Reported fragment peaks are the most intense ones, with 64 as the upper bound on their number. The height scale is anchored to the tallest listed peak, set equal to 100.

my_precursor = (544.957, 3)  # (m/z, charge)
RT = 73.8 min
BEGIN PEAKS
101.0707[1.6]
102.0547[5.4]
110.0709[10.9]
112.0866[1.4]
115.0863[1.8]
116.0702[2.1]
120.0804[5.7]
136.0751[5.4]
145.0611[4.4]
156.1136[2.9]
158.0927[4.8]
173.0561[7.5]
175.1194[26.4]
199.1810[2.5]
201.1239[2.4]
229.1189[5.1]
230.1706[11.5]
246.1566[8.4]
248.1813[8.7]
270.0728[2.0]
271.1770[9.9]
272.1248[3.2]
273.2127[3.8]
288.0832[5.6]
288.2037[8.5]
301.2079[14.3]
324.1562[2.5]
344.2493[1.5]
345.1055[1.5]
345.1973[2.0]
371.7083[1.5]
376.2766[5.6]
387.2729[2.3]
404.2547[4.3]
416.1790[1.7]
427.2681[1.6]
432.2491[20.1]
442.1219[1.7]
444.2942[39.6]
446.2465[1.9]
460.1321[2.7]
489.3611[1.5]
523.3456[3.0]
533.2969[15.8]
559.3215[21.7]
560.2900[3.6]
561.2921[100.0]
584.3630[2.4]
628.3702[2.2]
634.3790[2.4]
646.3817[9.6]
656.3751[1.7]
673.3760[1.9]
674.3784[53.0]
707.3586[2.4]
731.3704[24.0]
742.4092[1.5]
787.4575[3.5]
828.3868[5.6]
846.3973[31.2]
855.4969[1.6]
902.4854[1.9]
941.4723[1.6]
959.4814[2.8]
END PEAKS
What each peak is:
175.1194 → y1+ +R
288.2037 → y2+ +L
387.2729 → y3+ +V
444.2942 → y4+ +G
559.3215 → y5+ +D
731.3704 → y7+ +GD
846.3973 → y8+ +D
959.4814 → y9+ +L
301.2079 → b1+ +(tmt)-A
432.2491 → b2+ +M
561.2921 → b3+ +E
674.3784 → b4+ +L
787.4575 → b5+ +L
902.4854 → b6+ +D
158.0927 → y1-NH3+
271.1770 → y2-NH3+
427.2681 → y4-NH3+
828.3868 → y8-H2O+
941.4723 → y9-H2O+
273.2127 → a1+
404.2547 → a2+
533.2969 → a3+
646.3817 → a4+
145.0611 → int DG-CO
173.0561 → int DG
201.1239 → int LD-CO
229.1189 → int LD
272.1248 → int DGV
288.0832 → int DGD
345.1055 → int GDDG
102.0547 → imm. E
112.0866 → imm. R-NH3
230.1706 → cleaved tag
Plausible peptides:
1) (tmt)-AMELLDGDDGVLR, secure
Molecular formula: C66[13C]4H118N17[15N]O24S
From protein: Copine-3 (CPNE1, A0A669BJ73)
Species: Oreochromis niloticus
Neutral mass: 1631.849 Da
Order taken from the database: G7-D8

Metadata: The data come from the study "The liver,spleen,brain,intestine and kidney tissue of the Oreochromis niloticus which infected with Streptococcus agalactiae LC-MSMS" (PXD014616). The sample was prepared from Oreochromis niloticus niloticus. Experimental condition: fraction: 5. Digestion enzyme: trypsin. Measured on Q Exactive (HCD).